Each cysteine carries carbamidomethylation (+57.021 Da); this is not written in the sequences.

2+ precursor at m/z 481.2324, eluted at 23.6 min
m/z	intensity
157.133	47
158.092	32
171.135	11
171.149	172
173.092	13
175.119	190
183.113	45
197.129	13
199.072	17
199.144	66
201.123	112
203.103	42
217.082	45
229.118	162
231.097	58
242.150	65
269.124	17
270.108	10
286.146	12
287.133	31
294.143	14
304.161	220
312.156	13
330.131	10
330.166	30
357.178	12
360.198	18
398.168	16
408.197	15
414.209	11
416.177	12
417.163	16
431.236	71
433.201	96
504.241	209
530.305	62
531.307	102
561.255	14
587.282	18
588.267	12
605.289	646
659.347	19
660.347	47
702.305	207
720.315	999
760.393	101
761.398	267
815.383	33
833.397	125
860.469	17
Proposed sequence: GAIDTAEER, very strong
Modifications: none; Elemental formula: C38H64N12O17; Monoisotopic mass: 960.4512 Da; Precursor error: -1.0 ppm; Residues whose order the peaks leave open: G1-A2
What each peak is: y1-NH3 (158.092); TA internal (173.092); y1 (175.119); DT-H2O internal (199.072); ID-CO internal (201.123); DT internal (217.082); ID internal (229.118); b3 (242.150); y2-NH3 (287.133); y5-H2O^2 (294.143); y2 (304.161); IDT-H2O internal (312.156); AEE internal (330.131); IDT internal (330.166); b4 (357.178); y7-H2O^2 (408.197); y3-NH3 (416.177); DTAE internal (417.163); y3 (433.201); y4 (504.241); y5-H2O (587.282); y5-NH3 (588.267); y5 (605.289); y6-H2O (702.305); y6 (720.315); y7-H2O (815.383); y7 (833.397)

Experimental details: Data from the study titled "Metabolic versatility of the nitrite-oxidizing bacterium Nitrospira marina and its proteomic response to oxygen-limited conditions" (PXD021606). The sample material stems from Nitrospira marina Nb-295. Filtered fixed cells lysed in SDS buffer; tube-gel trypsin digestion with reduction/alkylation; nanoLC C18 160 min gradient on Q Exactive Orbitrap, data-dependent top 15 MS/MS, m/z 380-1580. Recorded for this sample: strain: Nb-295; material: cells. Protease used: trypsin. The spectra were recorded on Q Exactive.